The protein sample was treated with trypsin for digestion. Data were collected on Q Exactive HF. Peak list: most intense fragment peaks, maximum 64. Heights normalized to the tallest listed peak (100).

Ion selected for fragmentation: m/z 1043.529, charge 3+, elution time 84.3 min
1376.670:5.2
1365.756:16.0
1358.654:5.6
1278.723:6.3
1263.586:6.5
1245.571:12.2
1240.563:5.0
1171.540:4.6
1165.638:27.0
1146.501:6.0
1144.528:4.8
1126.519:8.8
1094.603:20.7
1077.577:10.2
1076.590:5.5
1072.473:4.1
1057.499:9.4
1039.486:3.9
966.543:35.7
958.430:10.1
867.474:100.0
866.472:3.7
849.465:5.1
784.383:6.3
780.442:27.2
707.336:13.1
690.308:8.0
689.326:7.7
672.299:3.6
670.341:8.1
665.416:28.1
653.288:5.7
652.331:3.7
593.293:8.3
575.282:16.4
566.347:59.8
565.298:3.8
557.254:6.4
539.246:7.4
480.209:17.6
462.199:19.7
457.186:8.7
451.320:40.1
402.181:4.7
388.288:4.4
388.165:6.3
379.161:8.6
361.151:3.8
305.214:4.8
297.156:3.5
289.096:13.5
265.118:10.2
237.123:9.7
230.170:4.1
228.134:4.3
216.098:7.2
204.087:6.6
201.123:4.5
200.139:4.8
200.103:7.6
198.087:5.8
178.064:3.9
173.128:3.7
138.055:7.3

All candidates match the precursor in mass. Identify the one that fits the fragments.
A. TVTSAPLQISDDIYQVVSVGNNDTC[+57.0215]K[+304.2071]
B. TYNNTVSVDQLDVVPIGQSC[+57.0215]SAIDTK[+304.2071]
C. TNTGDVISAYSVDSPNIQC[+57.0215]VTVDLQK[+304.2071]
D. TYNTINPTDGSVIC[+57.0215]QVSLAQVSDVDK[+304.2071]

D
Match counts for b and y ions: 2 for A, 3 for B, 2 for C and 17 for D.

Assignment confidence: 99%
Annotation: 173.13 internal SL-CO | 198.09 internal NT-H2O | 200.10 internal AQ | 200.14 internal IN-CO | 201.12 internal SL | 216.10 internal NT | 228.13 internal IN | 237.12 a2 | 265.12 b2 | 289.10 internal C[+57.0215]Q | 305.21 whole tag | 361.15 b3-H2O | 379.16 b3 | 388.17 internal C[+57.0215]QV | 402.18 internal IC[+57.0215]Q | 451.32 y1 | 462.20 b4-H2O | 480.21 b4 | 557.25 internal PTDGSV | 565.30 a5 | 566.35 y2 | 575.28 b5-H2O | 593.29 b5 | 665.42 y3 | 689.33 b6-H2O | 690.31 b6-NH3 | 707.34 b6 | 780.44 y4 | 849.47 y5-H2O | 867.47 y5 | 966.54 y6 | 1076.59 y7-H2O | 1077.58 y7-NH3 | 1094.60 y7 | 1146.50 b11-H2O | 1165.64 y8 | 1245.57 b12-H2O | 1263.59 b12 | 1278.72 y9 | 1358.65 b13-H2O | 1365.76 y10 | 1376.67 b13